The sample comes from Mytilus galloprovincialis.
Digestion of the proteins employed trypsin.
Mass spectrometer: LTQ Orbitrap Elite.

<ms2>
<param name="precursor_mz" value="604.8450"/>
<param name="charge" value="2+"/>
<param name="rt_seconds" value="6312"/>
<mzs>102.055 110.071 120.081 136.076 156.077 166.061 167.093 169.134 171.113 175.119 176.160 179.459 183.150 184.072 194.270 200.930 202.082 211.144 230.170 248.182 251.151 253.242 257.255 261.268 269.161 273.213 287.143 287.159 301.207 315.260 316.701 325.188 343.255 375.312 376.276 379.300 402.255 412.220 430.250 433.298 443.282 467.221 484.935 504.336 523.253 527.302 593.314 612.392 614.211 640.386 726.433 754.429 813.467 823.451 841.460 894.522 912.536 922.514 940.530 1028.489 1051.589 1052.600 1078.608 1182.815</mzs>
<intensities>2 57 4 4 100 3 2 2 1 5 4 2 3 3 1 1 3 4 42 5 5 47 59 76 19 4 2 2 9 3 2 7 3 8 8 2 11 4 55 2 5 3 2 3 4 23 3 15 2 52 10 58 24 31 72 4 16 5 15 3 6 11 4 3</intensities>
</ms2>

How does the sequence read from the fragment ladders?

The 2+ precursor at m/z 604.8450 corresponds to a neutral mass of 1207.675 Da.

Series: b; read from: N-terminus; start: a proton (1.007):
b1 301.207: +300.200 = A with the terminal +229.16
b2 430.250: +129.043 = E
b3 527.302: +97.052 = P
b4 640.386: +113.084 = L/I
b5 754.429: +114.043 = N
b6 841.460: +87.031 = S
b7 940.530: +99.070 = V
From the final b ion to the whole peptide (MH+ minus water): 250.14 = a mass that would fit H + L/I

The steps fix (+229.16)-AEPLNSV[250.14 Da], where a mass stands for residues that they leave open. L is written for L/I.

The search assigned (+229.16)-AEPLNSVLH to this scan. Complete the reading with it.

250.14: LH, 250.143 by calculation
Its calculated mass is 1207.676 Da, and the precursor gives 1207.675.

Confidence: high, 99%
Peak labels: {"156.077": "y1 +H", "269.161": "y2 +L", "301.207": "b1 +(+229.16)-A", "430.250": "b2 +E", "527.302": "b3 +P", "640.386": "b4 +L", "754.429": "b5 +N", "841.460": "b6 +S", "940.530": "b7 +V", "251.151": "y2-H2O", "823.451": "b6-H2O", "922.514": "b7-H2O", "273.213": "a1", "402.255": "a2", "612.392": "a4", "726.433": "a5", "813.467": "a6", "912.536": "a7", "183.150": "int. PL-CO", "184.072": "int. NS-H2O", "202.082": "int. NS", "211.144": "int. PL", "325.188": "int. PLN", "412.220": "int. PLNS", "102.055": "imm(E)", "110.071": "imm(H)", "230.170": "whole tag"}